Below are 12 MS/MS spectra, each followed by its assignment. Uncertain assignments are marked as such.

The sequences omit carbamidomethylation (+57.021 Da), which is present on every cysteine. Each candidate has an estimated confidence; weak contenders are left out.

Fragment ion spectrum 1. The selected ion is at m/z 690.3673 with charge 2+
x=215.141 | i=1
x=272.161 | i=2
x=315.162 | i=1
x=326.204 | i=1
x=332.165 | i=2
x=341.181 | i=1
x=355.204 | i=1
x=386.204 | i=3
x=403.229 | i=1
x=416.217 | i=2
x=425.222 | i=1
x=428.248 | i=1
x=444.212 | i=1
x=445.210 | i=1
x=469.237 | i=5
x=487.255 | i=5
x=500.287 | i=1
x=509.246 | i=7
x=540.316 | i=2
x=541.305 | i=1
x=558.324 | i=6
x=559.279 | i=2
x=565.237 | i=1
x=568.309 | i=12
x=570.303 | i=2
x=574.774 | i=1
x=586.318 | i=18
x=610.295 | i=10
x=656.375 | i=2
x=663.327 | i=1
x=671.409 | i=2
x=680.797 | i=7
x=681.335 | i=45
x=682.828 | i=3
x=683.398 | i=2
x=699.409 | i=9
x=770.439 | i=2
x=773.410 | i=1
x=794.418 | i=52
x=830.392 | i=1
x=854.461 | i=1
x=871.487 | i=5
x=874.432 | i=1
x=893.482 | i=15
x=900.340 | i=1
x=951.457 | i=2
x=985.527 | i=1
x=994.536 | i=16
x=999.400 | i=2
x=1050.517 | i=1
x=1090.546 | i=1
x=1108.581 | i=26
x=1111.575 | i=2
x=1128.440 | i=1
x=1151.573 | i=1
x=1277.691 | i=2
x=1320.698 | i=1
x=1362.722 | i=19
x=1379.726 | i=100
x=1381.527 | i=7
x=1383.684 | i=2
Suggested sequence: AK(lac)NTVIATGGYGR
Estimated confidence: strong, 85%
Also possible: none close
Precursor error: -0.3 ppm
Peak assignments: [(272.161, "b2+"), (332.165, "y7-H2O++"), (386.204, "b3+"), (416.217, "int(K(lac)NT)"), (428.248, "int(NTVI)"), (469.237, "b4-H2O+"), (487.255, "b4+"), (509.246, "y5+"), (558.324, "a5+"), (568.309, "b5-H2O+"), (586.318, "b5+"), (610.295, "y6+"), (663.327, "y7-H2O+"), (671.409, "a6+"), (681.335, "y7+"), (699.409, "b6+"), (770.439, "b7+"), (794.418, "y8+"), (854.461, "b8-NH3+"), (871.487, "b8+"), (893.482, "y9+"), (985.527, "b10+"), (994.536, "y10+"), (1090.546, "y11-H2O+"), (1108.581, "y11+"), (1379.726, "parent+")]

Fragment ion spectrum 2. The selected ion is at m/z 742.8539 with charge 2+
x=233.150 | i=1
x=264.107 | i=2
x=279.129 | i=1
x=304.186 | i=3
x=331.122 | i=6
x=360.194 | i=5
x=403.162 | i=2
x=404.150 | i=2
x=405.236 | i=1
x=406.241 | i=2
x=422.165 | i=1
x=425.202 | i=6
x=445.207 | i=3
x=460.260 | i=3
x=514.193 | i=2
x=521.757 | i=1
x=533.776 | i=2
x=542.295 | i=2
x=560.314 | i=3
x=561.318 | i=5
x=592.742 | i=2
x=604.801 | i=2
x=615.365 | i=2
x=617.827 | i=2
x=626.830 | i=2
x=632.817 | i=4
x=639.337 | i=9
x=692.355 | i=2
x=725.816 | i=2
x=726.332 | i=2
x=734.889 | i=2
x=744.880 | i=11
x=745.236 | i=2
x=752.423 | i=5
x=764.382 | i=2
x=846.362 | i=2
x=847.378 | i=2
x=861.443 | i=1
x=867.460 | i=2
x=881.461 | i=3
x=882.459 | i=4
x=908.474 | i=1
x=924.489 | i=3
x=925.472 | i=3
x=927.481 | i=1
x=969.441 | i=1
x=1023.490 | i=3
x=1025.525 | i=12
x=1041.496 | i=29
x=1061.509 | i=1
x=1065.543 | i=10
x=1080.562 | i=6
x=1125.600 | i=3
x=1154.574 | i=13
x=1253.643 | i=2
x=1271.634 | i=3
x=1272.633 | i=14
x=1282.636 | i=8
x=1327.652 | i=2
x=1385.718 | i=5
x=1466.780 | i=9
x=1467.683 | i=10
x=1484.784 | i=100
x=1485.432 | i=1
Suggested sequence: DSQICELK(hib)YDK
Estimated confidence: strong, 85%
Also possible: none close
Precursor error: +4.6 ppm
Peak assignments: [(331.122, "b3+"), (403.162, "int(ICE)"), (425.202, "y3+"), (521.757, "b8-H2O++"), (632.817, "y9-H2O++"), (639.337, "y4+"), (752.423, "y5+"), (846.362, "b7+"), (881.461, "y6+"), (1023.490, "y7-H2O+"), (1041.496, "y7+"), (1154.574, "y8+"), (1282.636, "y9+")]

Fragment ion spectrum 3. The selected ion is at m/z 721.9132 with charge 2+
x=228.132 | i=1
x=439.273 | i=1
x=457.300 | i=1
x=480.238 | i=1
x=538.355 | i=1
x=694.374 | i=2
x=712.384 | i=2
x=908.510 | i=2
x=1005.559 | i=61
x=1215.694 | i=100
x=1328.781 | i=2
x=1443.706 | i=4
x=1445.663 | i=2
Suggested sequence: NIPIPTLK(hib)DFAK
Estimated confidence: strong, 85%
Also possible: none close
Precursor error: -4.3 ppm
Peak assignments: [(228.132, "b2+"), (480.238, "y4+"), (694.374, "y5+"), (908.510, "y7+"), (1005.559, "y8+"), (1215.694, "y10+"), (1328.781, "y11+")]

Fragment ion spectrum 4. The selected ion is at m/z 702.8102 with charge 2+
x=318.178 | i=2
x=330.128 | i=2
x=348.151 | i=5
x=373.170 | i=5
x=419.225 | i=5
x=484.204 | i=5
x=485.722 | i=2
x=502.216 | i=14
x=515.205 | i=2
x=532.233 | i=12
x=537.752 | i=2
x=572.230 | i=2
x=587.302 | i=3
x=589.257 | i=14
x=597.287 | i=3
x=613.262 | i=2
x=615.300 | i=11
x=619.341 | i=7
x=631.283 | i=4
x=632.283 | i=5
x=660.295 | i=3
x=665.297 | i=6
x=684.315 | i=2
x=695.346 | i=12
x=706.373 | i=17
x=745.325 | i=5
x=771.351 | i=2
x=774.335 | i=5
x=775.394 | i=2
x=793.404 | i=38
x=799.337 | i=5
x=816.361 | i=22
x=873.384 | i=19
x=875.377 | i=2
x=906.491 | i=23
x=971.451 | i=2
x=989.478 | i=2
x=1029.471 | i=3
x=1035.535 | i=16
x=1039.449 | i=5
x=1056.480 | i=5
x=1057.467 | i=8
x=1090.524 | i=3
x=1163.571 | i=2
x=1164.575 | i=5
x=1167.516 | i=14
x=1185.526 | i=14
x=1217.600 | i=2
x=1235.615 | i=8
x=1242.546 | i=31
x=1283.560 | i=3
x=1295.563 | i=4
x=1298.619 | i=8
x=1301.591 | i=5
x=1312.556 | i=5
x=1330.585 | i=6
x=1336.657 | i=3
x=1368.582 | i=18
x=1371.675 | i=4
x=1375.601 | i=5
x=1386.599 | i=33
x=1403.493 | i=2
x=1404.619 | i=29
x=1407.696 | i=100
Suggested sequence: FPSGNQGGAGPSQGSG
Estimated confidence: strong, 90%
Also possible: none close
Precursor error: -0.5 ppm | Cleavage: one end was not made by the enzyme
Peak assignments: [(348.151, "y4+"), (515.205, "y6-NH3+"), (532.233, "y6+"), (572.230, "y7-NH3+"), (589.257, "y7+"), (631.283, "b6+"), (660.295, "y8+"), (745.325, "b8+"), (774.335, "y10+"), (799.337, "b9-NH3+"), (816.361, "b9+"), (873.384, "b10+"), (1029.471, "a12+"), (1039.449, "b12-H2O+"), (1057.467, "b12+"), (1167.516, "b13-H2O+"), (1185.526, "b13+"), (1242.546, "b14+"), (1312.556, "b15-NH3+"), (1404.619, "parent+")]

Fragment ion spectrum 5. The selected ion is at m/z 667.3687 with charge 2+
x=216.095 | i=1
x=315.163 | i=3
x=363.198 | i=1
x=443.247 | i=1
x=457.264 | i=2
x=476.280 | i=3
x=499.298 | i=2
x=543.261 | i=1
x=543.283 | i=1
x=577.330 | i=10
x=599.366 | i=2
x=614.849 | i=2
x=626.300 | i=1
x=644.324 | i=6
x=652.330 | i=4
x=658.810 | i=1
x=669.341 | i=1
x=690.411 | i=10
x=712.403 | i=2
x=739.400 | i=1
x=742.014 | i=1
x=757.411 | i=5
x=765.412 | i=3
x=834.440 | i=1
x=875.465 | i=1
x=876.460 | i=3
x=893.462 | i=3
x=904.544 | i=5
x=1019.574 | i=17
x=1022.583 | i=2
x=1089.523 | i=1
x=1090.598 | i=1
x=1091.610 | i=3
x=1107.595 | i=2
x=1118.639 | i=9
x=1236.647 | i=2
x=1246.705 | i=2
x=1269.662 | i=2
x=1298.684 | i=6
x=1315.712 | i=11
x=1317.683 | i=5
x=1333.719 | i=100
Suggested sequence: SQVDK(hib)LTLTSR
Estimated confidence: strong, 90%
Also possible: none close
Precursor error: -1.5 ppm
Peak assignments: [(216.095, "b2+"), (315.163, "b3+"), (363.198, "y3+"), (443.247, "int(DK(hib)L)"), (476.280, "y4+"), (577.330, "y5+"), (614.849, "y10-H2O++"), (644.324, "b5+"), (690.411, "y6+"), (739.400, "b6-H2O+"), (757.411, "b6+"), (904.544, "y7+"), (1019.574, "y8+"), (1118.639, "y9+"), (1246.705, "y10+")]

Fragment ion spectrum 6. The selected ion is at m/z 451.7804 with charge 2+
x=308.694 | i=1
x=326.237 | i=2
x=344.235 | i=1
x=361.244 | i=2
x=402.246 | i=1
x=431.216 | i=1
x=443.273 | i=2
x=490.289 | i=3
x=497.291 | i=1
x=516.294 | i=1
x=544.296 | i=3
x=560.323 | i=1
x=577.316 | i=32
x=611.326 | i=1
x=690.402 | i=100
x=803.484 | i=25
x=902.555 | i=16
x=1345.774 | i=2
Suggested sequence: VLLSEK(hib)K
Estimated confidence: moderate, 65%
Also possible: VLLSEKK(hib), very weak, 10%; VLLSLETK, very weak, 10%
Peak assignments, taking the likeliest candidate: [(361.244, "y2+"), (402.246, "y6++"), (490.289, "y3+"), (544.296, "int(LSEK(hib))"), (577.316, "y4+"), (690.402, "y5+"), (803.484, "y6+"), (902.555, "parent+")]

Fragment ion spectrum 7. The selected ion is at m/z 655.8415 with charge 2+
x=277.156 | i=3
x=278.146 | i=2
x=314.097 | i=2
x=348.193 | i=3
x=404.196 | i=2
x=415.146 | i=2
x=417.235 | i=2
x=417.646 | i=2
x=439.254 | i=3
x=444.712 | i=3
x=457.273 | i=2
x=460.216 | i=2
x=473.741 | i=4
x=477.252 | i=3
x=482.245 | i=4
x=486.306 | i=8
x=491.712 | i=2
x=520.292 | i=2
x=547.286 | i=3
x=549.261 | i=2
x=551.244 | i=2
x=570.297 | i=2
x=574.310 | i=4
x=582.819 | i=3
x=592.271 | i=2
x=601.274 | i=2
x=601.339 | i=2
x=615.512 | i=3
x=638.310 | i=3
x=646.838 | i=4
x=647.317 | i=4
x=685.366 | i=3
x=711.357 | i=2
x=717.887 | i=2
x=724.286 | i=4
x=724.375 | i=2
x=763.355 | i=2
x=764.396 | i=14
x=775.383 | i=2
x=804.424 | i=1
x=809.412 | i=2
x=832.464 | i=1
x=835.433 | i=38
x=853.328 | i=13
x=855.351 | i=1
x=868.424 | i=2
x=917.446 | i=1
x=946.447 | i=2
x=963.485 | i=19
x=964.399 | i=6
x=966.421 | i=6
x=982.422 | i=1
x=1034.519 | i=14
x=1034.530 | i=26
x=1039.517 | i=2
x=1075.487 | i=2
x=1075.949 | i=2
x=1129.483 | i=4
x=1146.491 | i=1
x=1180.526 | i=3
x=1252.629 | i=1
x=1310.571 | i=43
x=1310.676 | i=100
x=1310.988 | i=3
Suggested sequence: YIAQAYDK(hib)PR
Estimated confidence: strong, 90%
Also possible: none close
Precursor error: +1.4 ppm
Peak assignments: [(277.156, "b2+"), (348.193, "b3+"), (473.741, "y7-NH3++"), (482.245, "y7++"), (486.306, "y3+"), (547.286, "b5+"), (574.310, "y9++"), (601.339, "y4+"), (646.838, "parent-H2O++"), (764.396, "y5+"), (835.433, "y6+"), (963.485, "y7+"), (1034.530, "y8+"), (1039.517, "b8+"), (1310.676, "parent+")]

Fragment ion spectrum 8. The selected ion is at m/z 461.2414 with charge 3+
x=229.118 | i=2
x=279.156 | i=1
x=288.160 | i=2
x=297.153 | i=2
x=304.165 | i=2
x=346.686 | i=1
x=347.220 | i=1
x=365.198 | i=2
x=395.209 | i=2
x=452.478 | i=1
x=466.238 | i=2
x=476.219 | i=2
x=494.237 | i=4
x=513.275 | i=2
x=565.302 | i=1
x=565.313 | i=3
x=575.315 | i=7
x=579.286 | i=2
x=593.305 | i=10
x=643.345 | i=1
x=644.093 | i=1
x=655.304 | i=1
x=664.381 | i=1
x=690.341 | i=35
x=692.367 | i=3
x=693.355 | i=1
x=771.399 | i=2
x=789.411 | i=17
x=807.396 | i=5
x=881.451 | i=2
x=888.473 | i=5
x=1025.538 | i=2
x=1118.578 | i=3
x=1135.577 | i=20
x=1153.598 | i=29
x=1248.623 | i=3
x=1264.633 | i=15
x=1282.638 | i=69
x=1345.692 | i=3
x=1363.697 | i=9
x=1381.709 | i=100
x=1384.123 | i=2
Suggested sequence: VEQHVVDGK(hib)ER
Estimated confidence: strong, 85%
Also possible: none close
Precursor error: +1.9 ppm
Peak assignments: [(229.118, "b2+"), (279.156, "y4-H2O++"), (288.160, "y4++"), (297.153, "b5++"), (304.165, "y2+"), (346.686, "b6++"), (395.209, "y6++"), (466.238, "a4+"), (476.219, "b4-H2O+"), (494.237, "b4+"), (513.275, "y8++"), (565.313, "a5+"), (575.315, "y4+"), (593.305, "b5+"), (664.381, "a6+"), (690.341, "y5+"), (692.367, "b6+"), (771.399, "y6-H2O+"), (789.411, "y6+"), (807.396, "b7+"), (888.473, "y7+"), (1025.538, "y8+"), (1135.577, "y9-H2O+"), (1153.598, "y9+"), (1264.633, "y10-H2O+"), (1282.638, "y10+"), (1381.709, "parent+")]

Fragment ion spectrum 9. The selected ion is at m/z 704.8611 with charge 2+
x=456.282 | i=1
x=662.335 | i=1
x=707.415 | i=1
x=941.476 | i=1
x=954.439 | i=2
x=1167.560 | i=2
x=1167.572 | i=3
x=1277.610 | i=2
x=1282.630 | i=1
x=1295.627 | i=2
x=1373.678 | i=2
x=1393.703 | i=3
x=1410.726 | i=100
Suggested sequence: IQK(hib)DMLNEGFK
Estimated confidence: very weak, 35%
Also possible: none close
Peak assignments: [(456.282, "b3+"), (1167.572, "y9+"), (1277.610, "y10-H2O+"), (1295.627, "y10+")]

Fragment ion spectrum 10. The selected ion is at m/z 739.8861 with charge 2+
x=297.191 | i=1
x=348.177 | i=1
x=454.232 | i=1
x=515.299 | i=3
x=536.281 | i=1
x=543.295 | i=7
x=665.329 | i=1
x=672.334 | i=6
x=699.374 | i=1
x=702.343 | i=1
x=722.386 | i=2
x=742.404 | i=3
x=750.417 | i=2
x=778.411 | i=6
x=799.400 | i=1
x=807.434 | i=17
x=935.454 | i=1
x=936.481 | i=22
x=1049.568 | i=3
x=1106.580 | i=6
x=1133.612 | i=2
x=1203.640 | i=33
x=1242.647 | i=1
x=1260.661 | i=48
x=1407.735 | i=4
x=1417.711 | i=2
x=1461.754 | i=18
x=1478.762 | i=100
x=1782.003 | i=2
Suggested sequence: AFGPGIEGK(hib)DVFR
Estimated confidence: strong, 90%
Also possible: none close
Precursor error: +0.8 ppm
Peak assignments: [(454.232, "int(PGIEG)"), (515.299, "a6+"), (536.281, "y4+"), (543.295, "b6+"), (672.334, "b7+"), (750.417, "y5+"), (807.434, "y6+"), (936.481, "y7+"), (1049.568, "y8+"), (1106.580, "y9+"), (1203.640, "y10+"), (1242.647, "y11-H2O+"), (1260.661, "y11+"), (1407.735, "y12+"), (1478.762, "parent+")]

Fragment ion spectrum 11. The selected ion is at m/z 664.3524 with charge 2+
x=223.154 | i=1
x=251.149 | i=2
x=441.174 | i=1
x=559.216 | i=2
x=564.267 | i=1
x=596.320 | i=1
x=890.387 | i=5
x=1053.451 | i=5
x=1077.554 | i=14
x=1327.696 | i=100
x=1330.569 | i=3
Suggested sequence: HLPNNK(hib)YIDK
Estimated confidence: very weak, 30%
Also possible: HLPNNKYIDK(hib), very weak, 10%
Peak assignments, taking the likeliest candidate: [(223.154, "a2+"), (251.149, "b2+"), (1077.554, "y8+"), (1327.696, "parent+")]

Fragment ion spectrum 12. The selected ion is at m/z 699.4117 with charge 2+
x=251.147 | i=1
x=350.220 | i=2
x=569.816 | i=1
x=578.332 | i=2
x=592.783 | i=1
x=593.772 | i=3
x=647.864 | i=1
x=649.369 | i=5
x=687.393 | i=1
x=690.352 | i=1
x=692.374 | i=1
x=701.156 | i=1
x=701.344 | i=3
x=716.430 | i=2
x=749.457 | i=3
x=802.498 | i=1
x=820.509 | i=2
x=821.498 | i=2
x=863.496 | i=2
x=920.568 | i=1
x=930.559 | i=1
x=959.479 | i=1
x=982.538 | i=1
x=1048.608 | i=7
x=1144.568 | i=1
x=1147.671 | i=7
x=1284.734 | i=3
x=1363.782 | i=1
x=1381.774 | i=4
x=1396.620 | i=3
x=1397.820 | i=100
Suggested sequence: LHVEVAK(hib)FQLK
Estimated confidence: strong, 90%
Also possible: none close
Precursor error: +0.7 ppm
Peak assignments: [(251.147, "b2+"), (350.220, "b3+"), (569.816, "b9++"), (578.332, "b5+"), (649.369, "b6+"), (749.457, "y5+"), (863.496, "b7+"), (1048.608, "y8+"), (1147.671, "y9+"), (1284.734, "y10+"), (1397.820, "parent+")]

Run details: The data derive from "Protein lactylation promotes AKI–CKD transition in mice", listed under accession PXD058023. The sample originates from Mus musculus. The protein sample was treated with trypsin for digestion. The data come from timsTOF Pro. Fragment m/z values are singly charged equivalents where a charge could be assigned, and as recorded otherwise.